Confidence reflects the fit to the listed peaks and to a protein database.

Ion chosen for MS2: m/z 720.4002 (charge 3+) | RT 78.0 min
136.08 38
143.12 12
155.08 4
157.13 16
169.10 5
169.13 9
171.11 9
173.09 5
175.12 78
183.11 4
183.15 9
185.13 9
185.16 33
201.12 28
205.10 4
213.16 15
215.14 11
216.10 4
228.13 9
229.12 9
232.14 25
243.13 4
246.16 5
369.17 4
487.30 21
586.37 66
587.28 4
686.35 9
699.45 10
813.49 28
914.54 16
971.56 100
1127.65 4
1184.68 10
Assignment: FGETVAVVATGGVGTNIVQIAR 99%
PTMs: none
Molecular formula: C95H159N27O30
Monoisotopic mass: 2158.1746 Da
Explained intensity: 82%
Backbone bonds with an ion: 11 of 21
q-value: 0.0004
Stretches of unproven order: F1-G2, E3-T10, G12-V13, Q19-I20
Ion assignments: y1+ +R at 175.12 | y2+ +A at 246.16 | y4+ +QI at 487.30 | y5+ +V at 586.37 | y6+ +I at 699.45 | y7+ +N at 813.49 | y8+ +T at 914.54 | y9+ +G at 971.56 | y11+ +GV at 1127.65 | y12+ +G at 1184.68 | b2+ +FG at 205.10 | b6-H2O+ at 587.28 | b7-H2O+ at 686.35 | int VA-CO at 143.12 | int AT-H2O at 155.08 | int IA-CO at 157.13 | int VA at 171.11 | int AT at 173.09 | int TV-H2O at 183.11 | int IA at 185.13 | int IV-CO at 185.16 | int TV at 201.12 | int IV at 213.16 | int TN at 216.10 | int NI at 228.13

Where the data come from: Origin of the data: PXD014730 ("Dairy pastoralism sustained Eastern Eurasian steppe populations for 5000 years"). Recorded for this sample: organism: Homo sapiens (ancient); material: dental calculus; extract: demineralized, SP3 protein extraction. Proteins were cut into peptides with trypsin. Spectra from Q Exactive.